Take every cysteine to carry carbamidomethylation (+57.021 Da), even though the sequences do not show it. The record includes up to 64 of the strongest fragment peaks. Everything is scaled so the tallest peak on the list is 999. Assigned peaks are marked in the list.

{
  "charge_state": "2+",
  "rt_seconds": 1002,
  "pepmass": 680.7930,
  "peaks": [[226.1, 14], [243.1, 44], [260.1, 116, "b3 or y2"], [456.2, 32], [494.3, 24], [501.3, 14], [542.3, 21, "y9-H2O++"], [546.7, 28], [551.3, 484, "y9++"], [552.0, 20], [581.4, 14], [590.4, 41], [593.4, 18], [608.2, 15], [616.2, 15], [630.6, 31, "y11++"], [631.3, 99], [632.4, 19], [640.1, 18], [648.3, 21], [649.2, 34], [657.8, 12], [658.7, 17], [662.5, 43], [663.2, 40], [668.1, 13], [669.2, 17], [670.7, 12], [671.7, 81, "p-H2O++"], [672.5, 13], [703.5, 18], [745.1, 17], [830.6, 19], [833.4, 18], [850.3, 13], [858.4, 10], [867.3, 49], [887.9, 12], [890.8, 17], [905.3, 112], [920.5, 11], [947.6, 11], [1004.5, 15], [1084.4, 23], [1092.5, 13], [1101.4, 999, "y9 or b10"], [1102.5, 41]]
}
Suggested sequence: TGTSMDMDDFLK [possible]
Precursor neutral mass: 1359.571 Da

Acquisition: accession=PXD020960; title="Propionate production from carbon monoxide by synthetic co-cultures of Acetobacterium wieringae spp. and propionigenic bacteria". Species listed for the study: Acetobacterium wieringae and Anaerotignum neopropionicum DSM 3847. The peptides result from digestion with trypsin. Spectra were acquired by CID fragmentation; the instrument was LTQ Orbitrap. Expect fragment mass errors of up to 0.5 m/z.